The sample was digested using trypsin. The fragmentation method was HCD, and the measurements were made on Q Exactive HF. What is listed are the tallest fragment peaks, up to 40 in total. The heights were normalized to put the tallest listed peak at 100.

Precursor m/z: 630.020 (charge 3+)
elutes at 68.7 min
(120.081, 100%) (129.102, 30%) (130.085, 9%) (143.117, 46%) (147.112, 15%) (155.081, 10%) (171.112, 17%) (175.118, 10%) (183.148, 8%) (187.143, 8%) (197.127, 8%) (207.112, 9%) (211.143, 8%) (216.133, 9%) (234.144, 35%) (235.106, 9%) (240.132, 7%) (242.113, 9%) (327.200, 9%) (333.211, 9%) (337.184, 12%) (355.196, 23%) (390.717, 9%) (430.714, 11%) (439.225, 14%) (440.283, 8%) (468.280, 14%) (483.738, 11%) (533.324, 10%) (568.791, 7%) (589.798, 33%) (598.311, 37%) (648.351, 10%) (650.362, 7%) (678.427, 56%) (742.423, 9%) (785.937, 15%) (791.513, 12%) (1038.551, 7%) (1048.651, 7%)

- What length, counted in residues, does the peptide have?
  The peptide has 18 residues.

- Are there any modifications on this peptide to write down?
  Yes, the following: deamidation on N13.

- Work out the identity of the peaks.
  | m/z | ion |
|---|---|
| 147.11 | y1 +K |
| 234.14 | y2 +S |
| 333.21 | y3 +V |
| 533.32 | y5 +SL |
| 648.35 | y6 +N(deam) |
| 650.36 | y12++ |
| 742.42 | y14++ +AI |
| 785.94 | y15++ +S |
| 171.11 | b2 +GL |
| 129.10 | y1-H2O |
| 130.09 | y1-NH3 |
| 216.13 | y2-H2O |
| 143.12 | a2 |
| 197.13 | internal PV |
| 207.11 | internal FS-CO |
| 235.11 | internal FS |
| 120.08 | F immonium |

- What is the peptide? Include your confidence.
  GLFSAITRPTPVN(deam)SLVSK (0.98)

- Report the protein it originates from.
  E3 UFM1-protein ligase 1 (Ufl1, Q8CCJ3), residues 192 to 209.

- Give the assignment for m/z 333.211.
  m/z 333.211: y3, the last 3 residues (VSK), charge 1+.

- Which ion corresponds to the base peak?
  The peak at m/z 120.081 is F immonium: the immonium ion of phenylalanine.